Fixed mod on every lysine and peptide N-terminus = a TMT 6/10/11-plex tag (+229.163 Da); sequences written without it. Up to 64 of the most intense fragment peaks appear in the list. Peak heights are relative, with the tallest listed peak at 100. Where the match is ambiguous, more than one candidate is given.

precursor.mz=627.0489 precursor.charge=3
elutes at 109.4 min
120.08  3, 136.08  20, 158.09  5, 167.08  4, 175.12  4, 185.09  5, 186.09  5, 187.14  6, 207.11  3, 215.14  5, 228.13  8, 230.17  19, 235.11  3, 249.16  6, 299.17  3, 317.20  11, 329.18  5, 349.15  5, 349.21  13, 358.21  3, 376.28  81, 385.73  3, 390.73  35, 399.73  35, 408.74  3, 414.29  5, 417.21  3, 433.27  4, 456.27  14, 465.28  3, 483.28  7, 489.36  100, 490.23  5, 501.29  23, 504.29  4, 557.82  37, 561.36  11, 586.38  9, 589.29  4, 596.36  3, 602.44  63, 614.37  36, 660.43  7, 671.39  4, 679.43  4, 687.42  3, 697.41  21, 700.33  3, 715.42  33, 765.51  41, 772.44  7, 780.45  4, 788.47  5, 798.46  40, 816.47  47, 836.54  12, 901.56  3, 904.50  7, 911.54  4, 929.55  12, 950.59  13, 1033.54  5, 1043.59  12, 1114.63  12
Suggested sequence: SPSLTTLNAYLIK 0.99
Calculated mass: 1878.1232 Da; Precursor error: +0.9 ppm; Bonds covered: 11 of 12; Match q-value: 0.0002; Residues the ladder does not order: P2-S3
Annotated peaks: 136.08 -> immonium Y, 158.09 -> internal NA-28, 167.08 -> internal PS-18, 185.09 -> internal PS, 186.09 -> internal NA, 187.14 -> internal LT-28, 207.11 -> internal AY-28, 215.14 -> internal LT, 228.13 -> internal LN, 230.17 -> tag ion, 235.11 -> internal AY, 299.17 -> internal LNA, 317.20 -> b1, 329.18 -> internal TLN, 349.15 -> internal NAY, 376.28 -> y1, 483.28 -> b3-18, 489.36 -> y2, 501.29 -> b3, 586.38 -> a4, 596.36 -> b4-18, 602.44 -> y3, 614.37 -> b4, 687.42 -> a5, 697.41 -> b5-18, 715.42 -> b5, 765.51 -> y4, 788.47 -> a6, 798.46 -> b6-18, 816.47 -> b6, 836.54 -> y5, 901.56 -> a7, 911.54 -> b7-18, 929.55 -> b7, 950.59 -> y6, 1043.59 -> b8, 1114.63 -> b9

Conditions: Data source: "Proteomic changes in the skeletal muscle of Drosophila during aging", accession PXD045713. Origin (species): Drosophila melanogaster. The proteins were cleaved with trypsin. Note that the data were acquired on Orbitrap Fusion with HCD fragmentation.